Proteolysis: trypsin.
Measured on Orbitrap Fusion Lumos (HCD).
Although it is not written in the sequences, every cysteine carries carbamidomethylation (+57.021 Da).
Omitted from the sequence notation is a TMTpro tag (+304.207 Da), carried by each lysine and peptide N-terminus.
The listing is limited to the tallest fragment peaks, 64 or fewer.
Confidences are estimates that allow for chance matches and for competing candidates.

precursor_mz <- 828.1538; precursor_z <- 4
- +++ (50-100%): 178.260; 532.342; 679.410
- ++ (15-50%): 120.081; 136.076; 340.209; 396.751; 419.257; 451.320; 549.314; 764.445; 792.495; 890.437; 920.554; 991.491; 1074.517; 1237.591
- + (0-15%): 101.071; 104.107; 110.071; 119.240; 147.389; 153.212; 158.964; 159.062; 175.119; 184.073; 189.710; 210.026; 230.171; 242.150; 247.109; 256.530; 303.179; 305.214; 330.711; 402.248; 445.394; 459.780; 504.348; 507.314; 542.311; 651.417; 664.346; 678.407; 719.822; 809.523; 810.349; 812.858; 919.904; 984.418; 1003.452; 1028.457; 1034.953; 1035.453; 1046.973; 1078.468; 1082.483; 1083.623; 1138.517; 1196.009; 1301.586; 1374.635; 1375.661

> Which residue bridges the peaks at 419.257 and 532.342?
Gap of 113.085 observed, consistent with residue mass 113.084 for leucine or isoleucine (L/I).

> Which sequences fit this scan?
{"NIFLQYASTEVDGEHYM[+15.9949]TPEDFVQR": 0.90}

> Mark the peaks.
{"101.071": "immonium Q", "110.071": "immonium H", "120.081": "immonium F", "136.076": "immonium Y", "175.119": "y1", "242.150": "int LQ", "303.179": "y2", "305.214": "cleaved tag", "402.248": "y3", "419.257": "b1", "504.348": "a2", "532.342": "b2", "549.314": "y4", "651.417": "a3", "664.346": "y5", "679.410": "b3", "719.822": "y11++", "792.495": "b4", "812.858": "y13++", "890.437": "y7", "919.904": "y15++", "920.554": "b5", "984.418": "y16++", "991.491": "y8", "1034.953": "y17++", "1035.453": "y17++ iso1", "1074.517": "y9-CH4SO", "1078.468": "y18++", "1083.623": "b6", "1138.517": "y9", "1237.591": "y10-CH4SO", "1301.586": "y10"}

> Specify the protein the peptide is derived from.
Electrogenic aspartate/glutamate antiporter SLC25A12, mitochondrial (Slc25a12, Q8BH59), residues 18 to 42.

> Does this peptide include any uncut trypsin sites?
No missed cleavages.

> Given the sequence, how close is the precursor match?
Calculated m/z: 828.1478; error: +7.3 ppm.